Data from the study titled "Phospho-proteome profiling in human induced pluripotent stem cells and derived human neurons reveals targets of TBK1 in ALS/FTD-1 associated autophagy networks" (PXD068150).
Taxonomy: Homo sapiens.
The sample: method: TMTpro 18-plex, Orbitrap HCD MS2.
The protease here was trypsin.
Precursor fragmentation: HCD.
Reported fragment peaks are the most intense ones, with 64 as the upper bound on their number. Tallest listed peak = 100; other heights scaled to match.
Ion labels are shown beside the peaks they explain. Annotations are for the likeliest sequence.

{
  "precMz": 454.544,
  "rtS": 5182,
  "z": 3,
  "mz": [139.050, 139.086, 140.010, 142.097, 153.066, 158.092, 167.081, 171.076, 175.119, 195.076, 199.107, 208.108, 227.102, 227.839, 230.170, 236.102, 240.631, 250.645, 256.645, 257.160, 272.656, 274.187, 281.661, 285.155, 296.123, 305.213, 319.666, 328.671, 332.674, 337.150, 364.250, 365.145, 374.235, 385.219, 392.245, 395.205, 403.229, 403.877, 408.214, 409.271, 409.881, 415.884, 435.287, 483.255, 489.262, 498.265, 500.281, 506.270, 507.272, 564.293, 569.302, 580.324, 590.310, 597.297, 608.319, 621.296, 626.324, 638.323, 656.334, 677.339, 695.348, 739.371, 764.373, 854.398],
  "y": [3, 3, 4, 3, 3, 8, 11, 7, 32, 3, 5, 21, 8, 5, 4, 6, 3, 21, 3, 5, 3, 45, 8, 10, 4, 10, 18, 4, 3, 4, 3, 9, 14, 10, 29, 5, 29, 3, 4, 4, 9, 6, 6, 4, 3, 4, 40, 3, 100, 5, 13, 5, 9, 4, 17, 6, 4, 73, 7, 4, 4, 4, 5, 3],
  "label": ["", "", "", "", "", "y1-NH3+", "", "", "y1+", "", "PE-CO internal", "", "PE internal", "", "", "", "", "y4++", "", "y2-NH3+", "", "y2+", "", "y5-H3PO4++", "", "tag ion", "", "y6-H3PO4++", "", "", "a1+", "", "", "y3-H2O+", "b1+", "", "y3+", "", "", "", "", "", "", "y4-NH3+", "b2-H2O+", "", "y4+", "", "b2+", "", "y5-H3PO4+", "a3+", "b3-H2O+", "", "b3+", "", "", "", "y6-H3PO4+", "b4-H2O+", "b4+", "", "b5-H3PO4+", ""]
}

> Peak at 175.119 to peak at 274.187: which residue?
Here the gap is 99.068, a match for valine (V) with its residue mass of 99.068.

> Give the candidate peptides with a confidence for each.
(+304.21)-SDTSS(+79.97)PEVR
ID confidence: 0.90

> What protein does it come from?
Serine/arginine repetitive matrix protein 2 (SRRM2, Q9UQ35), residues 1069 to 1077.

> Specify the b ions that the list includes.
b1, b2, b3 and b4.

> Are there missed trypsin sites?
No missed cleavages.

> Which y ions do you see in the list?
y1, y2, y3 and y4.